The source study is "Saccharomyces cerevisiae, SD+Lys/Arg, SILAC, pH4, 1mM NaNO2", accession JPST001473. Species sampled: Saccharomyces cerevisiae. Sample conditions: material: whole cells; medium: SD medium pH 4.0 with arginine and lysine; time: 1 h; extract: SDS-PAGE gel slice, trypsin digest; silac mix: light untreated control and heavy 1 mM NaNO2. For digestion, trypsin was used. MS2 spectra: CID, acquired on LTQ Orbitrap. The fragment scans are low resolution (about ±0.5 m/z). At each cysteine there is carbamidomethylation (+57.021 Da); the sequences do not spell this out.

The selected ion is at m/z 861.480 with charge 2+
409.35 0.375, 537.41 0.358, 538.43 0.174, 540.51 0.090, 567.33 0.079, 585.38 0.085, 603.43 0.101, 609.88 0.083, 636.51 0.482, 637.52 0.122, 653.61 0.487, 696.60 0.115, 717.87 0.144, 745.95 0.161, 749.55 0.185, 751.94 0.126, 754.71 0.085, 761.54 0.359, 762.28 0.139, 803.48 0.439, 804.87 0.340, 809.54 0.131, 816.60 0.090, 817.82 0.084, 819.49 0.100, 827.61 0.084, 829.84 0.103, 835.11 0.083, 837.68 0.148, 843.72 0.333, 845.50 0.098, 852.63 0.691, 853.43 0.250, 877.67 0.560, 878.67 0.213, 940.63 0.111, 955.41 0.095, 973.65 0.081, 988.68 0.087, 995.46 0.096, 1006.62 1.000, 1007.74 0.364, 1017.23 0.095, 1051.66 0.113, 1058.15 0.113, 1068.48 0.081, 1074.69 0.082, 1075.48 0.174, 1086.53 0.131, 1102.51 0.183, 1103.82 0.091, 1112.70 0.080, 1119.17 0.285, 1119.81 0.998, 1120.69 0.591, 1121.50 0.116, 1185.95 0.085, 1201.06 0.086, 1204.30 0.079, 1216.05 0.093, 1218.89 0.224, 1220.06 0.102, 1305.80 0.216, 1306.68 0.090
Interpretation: LSSESVIEQIVKYAR
Probability correct: 99%
Monoisotopic mass: 1720.9359 Da | Share of listed intensity explained: 63% | Backbone bonds with an ion: 11 of 14 | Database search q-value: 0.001 | Protein: Small ribosomal subunit protein uS15 (RPS13, P05756) | Position in protein: 28-42 | Species: Saccharomyces cerevisiae | Order taken from the database: S3-E4, Y13-R15
Explained peaks:
409.35 0.375 y3, 537.41 0.358 y4, 538.43 0.174 none, 540.51 0.090 none, 567.33 0.079 none, 585.38 0.085 b6-H2O, 603.43 0.101 b6, 609.88 0.083 none, 636.51 0.482 y5, 637.52 0.122 y5 M+1, 653.61 0.487 y11++, 696.60 0.115 none, 717.87 0.144 none, 745.95 0.161 none, 749.55 0.185 y6, 751.94 0.126 none, 754.71 0.085 none, 761.54 0.359 y13++, 762.28 0.139 none, 803.48 0.439 none, 804.87 0.340 y14++, 809.54 0.131 none, 816.60 0.090 none, 817.82 0.084 none, 819.49 0.100 none, 827.61 0.084 b8-H2O, 829.84 0.103 none, 835.11 0.083 none, 837.68 0.148 none, 843.72 0.333 none, 845.50 0.098 b8, 852.63 0.691 p-H2O++, 853.43 0.250 none, 877.67 0.560 y7, 878.67 0.213 y7 M+1, 940.63 0.111 none, 955.41 0.095 none, 973.65 0.081 b9, 988.68 0.087 y8-H2O, 995.46 0.096 none, 1006.62 1.000 y8, 1007.74 0.364 y8 M+1, 1017.23 0.095 none, 1051.66 0.113 none, 1058.15 0.113 none, 1068.48 0.081 none, 1074.69 0.082 none, 1075.48 0.174 none, 1086.53 0.131 b10, 1102.51 0.183 none, 1103.82 0.091 none, 1112.70 0.080 none, 1119.17 0.285 none, 1119.81 0.998 y9, 1120.69 0.591 y9 M+1, 1121.50 0.116 none, 1185.95 0.085 none, 1201.06 0.086 none, 1204.30 0.079 none, 1216.05 0.093 none, 1218.89 0.224 y10, 1220.06 0.102 y10 M+1, 1305.80 0.216 y11, 1306.68 0.090 y11 M+1